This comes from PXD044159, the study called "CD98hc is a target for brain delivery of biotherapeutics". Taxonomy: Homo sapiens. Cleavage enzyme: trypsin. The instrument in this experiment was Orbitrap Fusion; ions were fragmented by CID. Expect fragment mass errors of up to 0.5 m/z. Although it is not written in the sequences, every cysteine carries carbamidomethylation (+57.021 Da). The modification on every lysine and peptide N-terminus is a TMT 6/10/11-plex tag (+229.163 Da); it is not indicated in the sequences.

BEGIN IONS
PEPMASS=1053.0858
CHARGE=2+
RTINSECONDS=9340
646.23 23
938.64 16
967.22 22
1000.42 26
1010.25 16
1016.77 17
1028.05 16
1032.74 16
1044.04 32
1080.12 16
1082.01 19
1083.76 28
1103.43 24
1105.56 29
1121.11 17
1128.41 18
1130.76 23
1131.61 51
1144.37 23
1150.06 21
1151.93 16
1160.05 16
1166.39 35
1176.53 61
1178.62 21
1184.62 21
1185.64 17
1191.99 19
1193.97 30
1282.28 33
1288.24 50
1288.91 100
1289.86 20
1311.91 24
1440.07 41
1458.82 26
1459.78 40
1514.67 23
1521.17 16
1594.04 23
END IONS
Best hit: ELEQSLASWTQNLK [about even, 60%] / anything else [about even, 40%]
Fragment assignments:
m/z 1000.42: b(7)
m/z 1044.04: precursor-H2O++
m/z 1105.56: y(7)
m/z 1176.53: y(8)